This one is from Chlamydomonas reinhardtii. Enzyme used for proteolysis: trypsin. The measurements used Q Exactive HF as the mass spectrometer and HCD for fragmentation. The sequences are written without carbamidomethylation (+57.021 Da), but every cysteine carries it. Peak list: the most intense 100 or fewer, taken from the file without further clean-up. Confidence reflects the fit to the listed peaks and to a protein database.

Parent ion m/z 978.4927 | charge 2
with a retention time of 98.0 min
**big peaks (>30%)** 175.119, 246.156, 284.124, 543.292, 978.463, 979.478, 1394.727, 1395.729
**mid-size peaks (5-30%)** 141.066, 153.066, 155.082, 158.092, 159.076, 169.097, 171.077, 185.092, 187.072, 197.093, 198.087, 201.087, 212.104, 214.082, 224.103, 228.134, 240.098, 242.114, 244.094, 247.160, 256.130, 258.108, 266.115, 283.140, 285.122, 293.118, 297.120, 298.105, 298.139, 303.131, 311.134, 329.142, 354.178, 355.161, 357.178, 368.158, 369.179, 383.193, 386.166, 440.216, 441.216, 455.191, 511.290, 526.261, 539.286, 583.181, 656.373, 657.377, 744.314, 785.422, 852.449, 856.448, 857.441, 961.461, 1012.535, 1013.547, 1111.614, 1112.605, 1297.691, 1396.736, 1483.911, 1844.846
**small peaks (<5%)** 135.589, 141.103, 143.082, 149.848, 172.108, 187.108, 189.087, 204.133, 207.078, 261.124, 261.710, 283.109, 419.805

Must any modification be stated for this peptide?
No.

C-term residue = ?
R (arginine).

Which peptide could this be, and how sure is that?
STASGSAPGEVGVAELPAEAR
How sure: 0.99

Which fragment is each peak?
internal-AS-H2O = 141.066, internal-AP-CO = 141.103, internal-PG = 155.082, y1-NH3 = 158.092, internal-AS = 159.076, internal-AP = 169.097, b2-H2O = 171.077, y1 = 175.119, internal-GE = 187.072, b2 = 189.087, internal-AE = 201.087, internal-GVA = 228.134, b3-H2O = 242.114, y2 = 246.156, y2 13C = 247.160, internal-SAP = 256.130, internal-PGE-H2O = 266.115, internal-PGE = 284.124, internal-PAE = 298.139, internal-ASGS = 303.131, b4-H2O = 329.142, internal-APGE = 355.161, internal-GVAE = 357.178, internal-PAEA = 369.179, internal-PGEV = 383.193, b5-H2O = 386.166, internal-PGEVG = 440.216, y5-NH3 = 526.261, internal-PGEVGV = 539.286, y5 = 543.292, y6 = 656.373, y6 13C = 657.377, y7 = 785.422, y8 = 856.448, y10 = 1012.535, y10 13C = 1013.547, y11 = 1111.614, y13 = 1297.691, y14 = 1394.727, y14 13C = 1395.729, y14 13C2 = 1396.736

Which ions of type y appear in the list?
y1, y2, y5, y6, y7, y8, y10, y11, y13 and y14.

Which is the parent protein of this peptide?
Cilia- and flagella-associated protein 74 (CFAP74, D4P3R7), residues 1786 to 1806.

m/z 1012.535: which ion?
m/z 1012.535 corresponds to y10, i.e. the last 10 residues (GVAELPAEAR), charge 1+.

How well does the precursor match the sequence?
The theoretical m/z is 978.4871, which gives an error of +5.7 ppm.